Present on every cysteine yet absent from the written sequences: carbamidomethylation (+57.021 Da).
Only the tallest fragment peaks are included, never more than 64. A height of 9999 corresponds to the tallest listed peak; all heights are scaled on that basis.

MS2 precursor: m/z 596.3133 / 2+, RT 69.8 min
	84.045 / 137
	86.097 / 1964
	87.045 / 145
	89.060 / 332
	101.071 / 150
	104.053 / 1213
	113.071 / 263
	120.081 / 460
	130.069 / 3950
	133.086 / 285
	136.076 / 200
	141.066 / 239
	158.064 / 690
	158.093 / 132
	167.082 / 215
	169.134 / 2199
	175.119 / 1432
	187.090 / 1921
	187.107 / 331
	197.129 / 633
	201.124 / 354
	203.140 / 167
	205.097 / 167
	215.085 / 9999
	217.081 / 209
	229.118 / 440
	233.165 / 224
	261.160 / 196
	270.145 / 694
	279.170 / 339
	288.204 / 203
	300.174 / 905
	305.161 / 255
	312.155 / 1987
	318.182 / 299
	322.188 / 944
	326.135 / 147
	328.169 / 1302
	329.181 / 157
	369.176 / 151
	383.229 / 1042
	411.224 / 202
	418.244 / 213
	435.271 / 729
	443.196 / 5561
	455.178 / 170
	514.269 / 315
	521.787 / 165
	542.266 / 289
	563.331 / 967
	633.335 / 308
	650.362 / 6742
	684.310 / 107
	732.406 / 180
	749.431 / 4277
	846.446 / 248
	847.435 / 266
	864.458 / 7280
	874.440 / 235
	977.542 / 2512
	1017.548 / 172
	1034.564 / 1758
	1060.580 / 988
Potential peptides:
1. (+26.02)-MGLDVSQLFR - 90%
Monoisotopic mass: 1190.6118 Da; Explained intensity: 83%; Source protein: Trigger factor (tig, Q55511); Organism: Synechocystis sp.; Stretches of unproven order: none
Peak assignments:
175.119 y1
322.188 y2
435.271 y3
563.331 y4
650.362 y5
749.431 y6
864.458 y7
977.542 y8
1034.564 y9
158.064 b1
215.085 b2
328.169 b3
443.196 b4
542.266 b5
158.093 y1-NH3
305.161 y2-NH3
418.244 y3-NH3
633.335 y5-NH3
732.406 y6-NH3
846.446 y7-H2O
847.435 y7-NH3
130.069 a1
187.090 a2
300.174 a3
514.269 a5
187.107 internal VS
201.124 internal LD-CO
229.118 internal LD
233.165 internal LF-CO
261.160 internal LF
329.181 internal SQL
84.045 Q-NH3 immonium
86.097 L/I immonium
101.071 Q immonium
104.053 M immonium
120.081 F immonium

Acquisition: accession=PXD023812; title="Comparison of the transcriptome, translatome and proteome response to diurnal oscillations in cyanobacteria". The sample under study is from Synechocystis sp. PCC 6803 substr. GT-I. Digest: trypsin. Acquisition details: instrument Q Exactive HF, fragmentation HCD.